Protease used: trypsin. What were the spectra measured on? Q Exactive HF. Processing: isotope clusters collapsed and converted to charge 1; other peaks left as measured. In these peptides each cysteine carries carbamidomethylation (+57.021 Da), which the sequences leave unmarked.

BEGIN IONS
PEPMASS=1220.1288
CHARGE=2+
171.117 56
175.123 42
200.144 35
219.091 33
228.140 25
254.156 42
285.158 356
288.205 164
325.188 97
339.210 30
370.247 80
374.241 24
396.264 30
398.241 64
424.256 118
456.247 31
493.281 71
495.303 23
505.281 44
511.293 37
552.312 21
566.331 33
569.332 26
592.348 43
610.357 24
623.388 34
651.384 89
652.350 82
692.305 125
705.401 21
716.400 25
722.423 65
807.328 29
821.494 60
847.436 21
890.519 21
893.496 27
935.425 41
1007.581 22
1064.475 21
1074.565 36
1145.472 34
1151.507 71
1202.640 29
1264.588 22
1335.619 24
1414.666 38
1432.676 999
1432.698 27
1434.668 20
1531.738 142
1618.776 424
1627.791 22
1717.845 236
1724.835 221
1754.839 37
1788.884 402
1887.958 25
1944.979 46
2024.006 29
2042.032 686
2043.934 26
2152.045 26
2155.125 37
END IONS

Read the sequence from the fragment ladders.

The precursor's neutral mass is 2438.243 Da, given m/z 1220.1288 and charge 2+.

y ladder, starting at 19.018 for water plus a proton, read from the C-terminus:
y2 288.205: +269.187 = maybe L/I + R; order not shown
y? 692.305: +404.100 = a gap, left open
y? 807.328: +115.023 = D
y? 935.425: +128.097 = K
y? 1064.475: +129.050 = E
y? 1151.507: +87.032 = S
y? 1264.588: +113.081 = L/I
y? 1335.619: +71.031 = A
y? 1432.676: +97.057 = P
y? 1531.738: +99.062 = V
y? 1618.776: +87.038 = S
y? 1717.845: +99.069 = V
y? 1788.884: +71.039 = A
y? 1887.958: +99.074 = V
y? 1944.979: +57.021 = G
y? 2042.032: +97.053 = P
y? 2155.125: +113.093 = L/I
What is left from the last y ion to MH+: 284.13 = maybe F + H; order not shown

From a start of one proton (1.007), the b ions read from the N-terminal end:
b? 285.158: +284.151 = maybe Q + R; order not shown
b? 398.241: +113.083 = L/I
b? 552.312: +154.071 = maybe G + P; order not shown
b? 651.384: +99.072 = V
b? 722.423: +71.039 = A
b? 821.494: +99.071 = V
b? 1007.581: +186.087 = maybe W, or S + V; order not shown
b? 2152.045: +1144.464 = a gap, left open
From the last b ion to the whole peptide (MH+, less water): 269.19 = maybe L/I + R; order not shown

From these steps alone: [284.151]LPGVAVSVPALSEKD[404.100][269.187]. L = Leu or Ile.

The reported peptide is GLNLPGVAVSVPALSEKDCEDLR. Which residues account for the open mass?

Gap 284.151 -> GLN (284.148)
Gap 404.100 -> C(cam)ED (404.100)
Gap 269.187 -> LR (269.185)
Peptide mass: 2438.248 Da (calculated).

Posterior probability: 99%
Peak assignments: [(1432.676, "y12"), (2042.032, "y19"), (1618.776, "y14"), (1788.884, "y16"), (285.158, "b3"), (1717.845, "y15"), (288.205, "y2"), (1531.738, "y13"), (692.305, "y5"), (424.256, "int PGVAV"), (325.188, "int NLP"), (651.384, "b7"), (370.247, "a4"), (1151.507, "y9"), (722.423, "b8"), (398.241, "b4"), (821.494, "b9"), (1944.979, "y18"), (935.425, "y7"), (1414.666, "y12-H2O"), (2155.125, "y20"), (623.388, "a7"), (2024.006, "y19-H2O"), (807.328, "y6"), (2152.045, "b21"), (1887.958, "y17"), (1335.619, "y11"), (1264.588, "y10"), (1007.581, "b11"), (1064.475, "y8"), (890.519, "b10-H2O"), (705.401, "b8-NH3"), (552.312, "b6")]